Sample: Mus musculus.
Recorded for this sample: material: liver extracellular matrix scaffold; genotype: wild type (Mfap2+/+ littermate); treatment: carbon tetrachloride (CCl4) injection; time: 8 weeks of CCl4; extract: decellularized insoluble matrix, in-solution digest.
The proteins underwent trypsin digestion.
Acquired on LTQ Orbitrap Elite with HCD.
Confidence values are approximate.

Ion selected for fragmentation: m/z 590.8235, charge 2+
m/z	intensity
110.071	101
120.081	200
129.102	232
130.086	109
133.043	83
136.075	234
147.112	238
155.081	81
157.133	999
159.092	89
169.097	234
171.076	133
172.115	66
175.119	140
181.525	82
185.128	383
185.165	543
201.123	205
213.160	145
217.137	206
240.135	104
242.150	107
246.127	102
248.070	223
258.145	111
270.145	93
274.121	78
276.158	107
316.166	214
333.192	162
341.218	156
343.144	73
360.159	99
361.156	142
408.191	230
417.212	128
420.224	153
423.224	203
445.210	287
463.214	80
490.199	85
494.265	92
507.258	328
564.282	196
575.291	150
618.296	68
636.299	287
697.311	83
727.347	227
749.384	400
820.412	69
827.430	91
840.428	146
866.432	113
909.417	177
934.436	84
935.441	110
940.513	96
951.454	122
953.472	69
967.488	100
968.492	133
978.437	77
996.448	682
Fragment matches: {"y1-H2O+": 129.102, "y1-NH3+": 130.086, "imm C(cam)": 133.043, "imm Y": 136.075, "y1+": 147.112, "a2+": 185.165, "b2+": 213.160, "b3+": 341.218, "VC(cam)T-H2O internal": 343.144, "VC(cam)T internal": 361.156, "y3+": 408.191, "y4+": 507.258, "y5+": 564.282, "y6+": 727.347, "y7+": 840.428, "y8-NH3+": 951.454, "y8+": 968.492}
Suggested sequence: LVQLYGVC(cam)TK (0.99)
Formula: C53H89N13O15S; Error: +0.2 ppm; Share of listed intensity explained: 29%; Bonds covered: 7 of 9; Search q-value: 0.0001; Taxon: Mus musculus; Observed mass: 1179.632 Da; Order taken from the database: L1-V2, C8-T9